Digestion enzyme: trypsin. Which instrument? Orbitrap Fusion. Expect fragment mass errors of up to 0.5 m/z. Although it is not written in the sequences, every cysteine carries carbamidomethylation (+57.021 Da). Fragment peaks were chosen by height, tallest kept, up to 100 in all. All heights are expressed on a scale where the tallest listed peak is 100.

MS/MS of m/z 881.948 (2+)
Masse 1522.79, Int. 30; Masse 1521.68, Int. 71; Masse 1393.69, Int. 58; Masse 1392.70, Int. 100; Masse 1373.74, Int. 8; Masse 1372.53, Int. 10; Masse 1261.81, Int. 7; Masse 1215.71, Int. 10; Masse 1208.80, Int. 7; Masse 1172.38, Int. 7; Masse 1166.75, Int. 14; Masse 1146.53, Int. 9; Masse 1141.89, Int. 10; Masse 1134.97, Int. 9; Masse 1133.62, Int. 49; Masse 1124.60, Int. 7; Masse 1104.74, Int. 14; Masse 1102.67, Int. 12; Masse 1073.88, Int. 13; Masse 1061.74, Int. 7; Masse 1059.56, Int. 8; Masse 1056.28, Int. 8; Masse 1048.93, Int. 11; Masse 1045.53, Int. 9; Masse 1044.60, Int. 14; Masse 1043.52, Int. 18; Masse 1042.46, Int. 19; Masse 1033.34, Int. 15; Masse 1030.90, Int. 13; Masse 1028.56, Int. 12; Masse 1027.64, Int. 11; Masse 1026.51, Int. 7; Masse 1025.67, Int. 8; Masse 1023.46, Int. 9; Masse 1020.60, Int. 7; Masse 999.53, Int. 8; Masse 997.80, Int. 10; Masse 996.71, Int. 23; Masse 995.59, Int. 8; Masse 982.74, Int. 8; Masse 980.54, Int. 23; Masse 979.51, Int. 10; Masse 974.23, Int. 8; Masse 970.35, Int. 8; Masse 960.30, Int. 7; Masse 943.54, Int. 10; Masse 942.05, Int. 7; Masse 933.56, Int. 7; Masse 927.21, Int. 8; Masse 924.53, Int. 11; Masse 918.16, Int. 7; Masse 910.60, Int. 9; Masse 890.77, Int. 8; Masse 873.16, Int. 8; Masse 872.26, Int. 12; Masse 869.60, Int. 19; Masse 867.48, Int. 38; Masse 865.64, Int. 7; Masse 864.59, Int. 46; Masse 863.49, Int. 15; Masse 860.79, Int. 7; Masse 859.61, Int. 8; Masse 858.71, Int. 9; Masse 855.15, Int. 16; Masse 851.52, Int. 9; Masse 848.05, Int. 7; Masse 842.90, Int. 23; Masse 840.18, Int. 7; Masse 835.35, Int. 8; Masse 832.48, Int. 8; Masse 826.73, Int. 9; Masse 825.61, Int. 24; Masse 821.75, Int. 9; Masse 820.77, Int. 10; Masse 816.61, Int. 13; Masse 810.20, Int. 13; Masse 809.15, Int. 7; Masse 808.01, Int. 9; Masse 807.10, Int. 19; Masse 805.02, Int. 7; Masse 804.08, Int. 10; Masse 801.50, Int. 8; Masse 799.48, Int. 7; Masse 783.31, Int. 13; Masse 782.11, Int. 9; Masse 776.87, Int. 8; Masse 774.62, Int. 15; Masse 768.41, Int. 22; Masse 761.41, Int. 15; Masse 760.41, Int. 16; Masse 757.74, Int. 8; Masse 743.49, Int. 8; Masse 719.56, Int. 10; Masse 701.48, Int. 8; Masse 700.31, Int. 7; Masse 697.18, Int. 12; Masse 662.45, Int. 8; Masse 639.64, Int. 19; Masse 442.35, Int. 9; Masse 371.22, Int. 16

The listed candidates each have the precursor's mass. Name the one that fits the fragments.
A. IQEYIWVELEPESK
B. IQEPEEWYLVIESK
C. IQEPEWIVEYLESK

Candidate C. Matched ions (b and y): 7 for A, 8 for B and 14 for C.

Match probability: 99%
Matched peaks: y6 768.41; y7 867.48; y8 980.54; y9 1166.75; y11 1392.70; y12 1521.68; y13^2 825.61; b3 371.22; b6 783.31; b8 995.59; b9 1124.60; y11 13C 1393.69; y12 13C 1522.79